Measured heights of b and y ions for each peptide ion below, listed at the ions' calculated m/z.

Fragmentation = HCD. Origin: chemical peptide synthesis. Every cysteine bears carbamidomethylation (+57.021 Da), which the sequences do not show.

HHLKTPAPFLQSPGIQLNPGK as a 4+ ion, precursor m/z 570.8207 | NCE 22
147.113 : 2 "y1"
204.134 : 2 "y2"
264.661 : 1 "y5++"
275.125 : 5 "b2"
301.187 : 26 "y3"
309.180 : 1 "b5++"
328.690 : 14 "y6++"
381.554 : 4 "b10+++"
385.232 : 7 "y7++"
388.209 : 2 "b3"
393.224 : 3 "b7++"
415.230 : 17 "y4"
424.240 : 11 "b11+++"
453.251 : 13 "b12+++"
462.269 : 72 "y9++"
504.609 : 8 "b14+++"
505.785 : 12 "y10++"
515.285 : 11 "b9++"
528.314 : 36 "y5"
542.303 : 6 "b15+++"
571.827 : 100 "b10++"
584.990 : 8 "b16+++"
617.352 : 2 "b5"
622.684 : 6 "b17+++"
635.856 : 29 "b11++"
656.373 : 61 "y6"
660.699 : 2 "b18+++"
679.372 : 71 "b12++"
727.899 : 2 "b13++"
748.417 : 5 "y14++"
756.410 : 84 "b14++"
769.457 : 6 "y7"
785.442 : 2 "b7"
812.952 : 21 "b15++"
826.478 : 14 "y8"
876.981 : 9 "b16++"
923.531 : 18 "y9"
1010.563 : 4 "y10"

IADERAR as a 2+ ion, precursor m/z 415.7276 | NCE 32
175.119 : 45 "y1"
185.128 : 12 "b2"
246.156 : 5 "y2"
266.154 : 100 "y4++"
300.155 : 2 "b3"
323.667 : 11 "y5++"
359.186 : 21 "y6++"
531.300 : 5 "y4"
585.299 : 2 "b5"
646.327 : 3 "y5"
656.336 : 2 "b6"
717.364 : 7 "y6"

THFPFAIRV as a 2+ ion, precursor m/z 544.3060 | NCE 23
118.086 : 1 "y1"
239.114 : 83 "b2"
274.187 : 1 "y2"
351.719 : 1 "y6++"
386.182 : 76 "b3"
387.271 : 1 "y3"
425.253 : 4 "y7++"
458.309 : 1 "y4"
485.767 : 4 "b8++"
493.782 : 11 "y8++"
605.377 : 2 "y5"
630.303 : 1 "b5"
701.341 : 1 "b6"
702.430 : 100 "y6"
814.425 : 1 "b7"
849.498 : 78 "y7"

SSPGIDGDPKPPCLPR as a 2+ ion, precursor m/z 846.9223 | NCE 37
175.071 : 1 "b2"
175.119 : 5 "y1"
272.172 : 6 "y2"
329.146 : 6 "b4"
385.256 : 2 "y3"
442.230 : 1 "b5"
482.773 : 3 "y8++"
626.311 : 2 "y11++"
642.339 : 7 "y5"
682.853 : 1 "y12++"
711.364 : 2 "y13++"
729.305 : 1 "b8"
739.392 : 57 "y6"
759.890 : 14 "y14++"
803.406 : 1 "y15++"
867.487 : 4 "y7"
964.540 : 100 "y8"
1079.567 : 3 "y9"
1136.588 : 7 "y10"
1251.615 : 9 "y11"
1421.721 : 1 "y13"
1518.773 : 1 "y14"

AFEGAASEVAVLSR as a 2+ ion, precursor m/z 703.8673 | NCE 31
175.119 : 18 "y1"
219.113 : 57 "b2"
262.151 : 14 "y2"
348.155 : 7 "b3"
375.235 : 26 "y3"
405.177 : 11 "b4"
474.303 : 18 "y4"
476.214 : 13 "b5"
545.341 : 40 "y5"
547.251 : 5 "b6"
634.283 : 2 "b7"
644.409 : 39 "y6"
668.349 : 1 "y13++"
763.326 : 2 "b8"
773.452 : 31 "y7"
860.484 : 93 "y8"
862.394 : 2 "b9"
931.521 : 100 "y9"
1002.558 : 25 "y10"
1059.579 : 83 "y11"
1145.584 : 1 "b12"
1188.622 : 39 "y12"